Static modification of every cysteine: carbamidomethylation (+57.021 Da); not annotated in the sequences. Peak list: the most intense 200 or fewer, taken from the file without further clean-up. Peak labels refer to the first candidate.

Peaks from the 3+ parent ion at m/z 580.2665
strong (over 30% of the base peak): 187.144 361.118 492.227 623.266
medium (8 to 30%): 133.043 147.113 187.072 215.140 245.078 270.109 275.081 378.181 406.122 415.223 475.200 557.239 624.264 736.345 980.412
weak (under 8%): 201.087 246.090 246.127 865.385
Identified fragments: 147.11 (y1 +K), 378.18 (y3 +CA), 492.23 (y4 +N), 623.27 (y5 +M), 736.35 (y6 +I), 865.39 (y7 +E), 980.41 (y8 +D), 215.14 (b2 +TI), 415.22 (b4 +AE), 475.20 (y4-NH3), 557.24 (b5-H2O), 187.14 (a2), 187.07 (int(AD)), 201.09 (int(AE)), 245.08 (int(DE)), 246.09 (int(MN)), 275.08 (int(NC)), 361.12 (int(AEC)), 406.12 (int(MNC)), 133.04 (Imm-C(cam)), 624.26 (y5 isotope)
Plausible peptides:
1. TIAECLADEIMNCAK, firm
Modified residues: only the fixed ones
Elemental formula: C70H119N19O26S3
Monoisotopic mass: 1737.7736 Da
Precursor error: +2.4 ppm
Matched intensity: 97%
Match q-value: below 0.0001
Source protein: 40S ribosomal protein S5, putative (BN1205_102420, B9PPE8)
Species: Toxoplasma gondii

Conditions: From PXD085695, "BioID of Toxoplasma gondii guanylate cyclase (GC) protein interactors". Material from Toxoplasma gondii RH was analysed. Recorded for this sample: strain: RH; material: tachyzoites (purified from human foreskin fibroblasts); treatment: biotin 160 µM; time: 18 h; medium: D10 medium on human foreskin fibroblasts; extract: streptavidin pull-down of biotinylated proteins, on-bead trypsin digest. Cleaved with trypsin. Data were collected on Q Exactive.